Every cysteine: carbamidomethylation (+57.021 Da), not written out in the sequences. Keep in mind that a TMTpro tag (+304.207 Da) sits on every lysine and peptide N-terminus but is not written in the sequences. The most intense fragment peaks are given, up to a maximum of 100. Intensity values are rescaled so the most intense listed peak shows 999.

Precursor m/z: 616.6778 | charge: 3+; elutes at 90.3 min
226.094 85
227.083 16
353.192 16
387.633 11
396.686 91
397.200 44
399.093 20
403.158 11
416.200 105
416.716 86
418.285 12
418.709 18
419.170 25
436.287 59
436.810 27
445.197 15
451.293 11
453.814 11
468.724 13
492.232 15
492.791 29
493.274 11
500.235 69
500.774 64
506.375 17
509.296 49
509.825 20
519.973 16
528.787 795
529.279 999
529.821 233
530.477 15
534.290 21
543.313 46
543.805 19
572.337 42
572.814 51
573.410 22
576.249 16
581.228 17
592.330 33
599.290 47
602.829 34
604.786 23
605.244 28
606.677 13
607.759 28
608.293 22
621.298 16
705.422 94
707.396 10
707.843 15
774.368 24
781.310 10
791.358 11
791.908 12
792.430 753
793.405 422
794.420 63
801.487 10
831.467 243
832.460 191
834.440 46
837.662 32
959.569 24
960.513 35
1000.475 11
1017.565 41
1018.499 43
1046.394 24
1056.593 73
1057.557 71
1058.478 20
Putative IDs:
  TADLSPQPLDAFLR 0.90
Modifications: only the fixed ones; Formula: C77[13C]7H135N19[15N]2O25; Calculated monoisotopic mass: 1847.0114 Da; Bonds covered: 5 of 13; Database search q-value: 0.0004; Species: Streptomyces formicae; Neutral mass: 1847.012 Da
Fragment matches: 528.787: y9++; 572.337: y10++; 592.330: b3; 705.422: b4; 792.430: b5; 831.467: y7; 832.460: y7 13C; 959.569: y8; 1017.565: b7; 1056.593: y9

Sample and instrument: Source organism: Streptomyces formicae. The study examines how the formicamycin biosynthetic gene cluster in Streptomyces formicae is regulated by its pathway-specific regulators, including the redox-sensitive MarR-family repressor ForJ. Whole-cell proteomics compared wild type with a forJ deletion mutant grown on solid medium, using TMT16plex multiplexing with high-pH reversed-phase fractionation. Conditions of this sample: material: whole-cell biomass; medium: SFM agar; time: 5 days growth. The digestion used trypsin. Instrument used: Orbitrap Eclipse. Fragmentation used: CID.